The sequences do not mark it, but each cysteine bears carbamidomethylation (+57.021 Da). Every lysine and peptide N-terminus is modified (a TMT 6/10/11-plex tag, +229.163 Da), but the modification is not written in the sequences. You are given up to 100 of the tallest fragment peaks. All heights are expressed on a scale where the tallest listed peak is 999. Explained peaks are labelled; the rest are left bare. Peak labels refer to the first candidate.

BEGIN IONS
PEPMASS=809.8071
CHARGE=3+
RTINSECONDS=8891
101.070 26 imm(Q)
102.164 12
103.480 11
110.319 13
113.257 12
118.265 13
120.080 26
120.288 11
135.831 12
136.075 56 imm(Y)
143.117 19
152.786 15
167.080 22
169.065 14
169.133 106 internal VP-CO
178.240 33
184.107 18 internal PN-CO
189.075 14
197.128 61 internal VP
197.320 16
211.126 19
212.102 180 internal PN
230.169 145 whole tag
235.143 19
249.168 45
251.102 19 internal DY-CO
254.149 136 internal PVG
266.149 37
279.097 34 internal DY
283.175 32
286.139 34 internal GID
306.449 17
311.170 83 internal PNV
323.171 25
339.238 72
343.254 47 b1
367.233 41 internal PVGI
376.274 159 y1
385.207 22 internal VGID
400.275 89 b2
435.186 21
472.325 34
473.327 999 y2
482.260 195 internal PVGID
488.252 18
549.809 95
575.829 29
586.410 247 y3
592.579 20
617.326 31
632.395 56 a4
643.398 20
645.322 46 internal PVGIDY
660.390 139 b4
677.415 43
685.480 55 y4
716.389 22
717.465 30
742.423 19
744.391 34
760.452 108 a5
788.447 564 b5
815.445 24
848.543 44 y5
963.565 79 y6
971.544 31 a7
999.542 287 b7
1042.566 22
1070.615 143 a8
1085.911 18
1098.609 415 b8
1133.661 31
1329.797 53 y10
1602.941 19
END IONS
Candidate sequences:
  IGPYQPNVPVGIDYVIPK (prob. 0.99)
Bond coverage: 12 of 17
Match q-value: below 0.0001
From protein: Matrin 3 (MATR3, A0ABI7ZM62)
Position in protein: 831-848
Species: Felis catus

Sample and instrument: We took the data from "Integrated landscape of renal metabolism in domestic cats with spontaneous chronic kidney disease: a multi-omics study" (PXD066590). Sample species: Felis catus. Sample conditions: material: kidney cortex. Digestion: trypsin. Spectra from Orbitrap Fusion Lumos.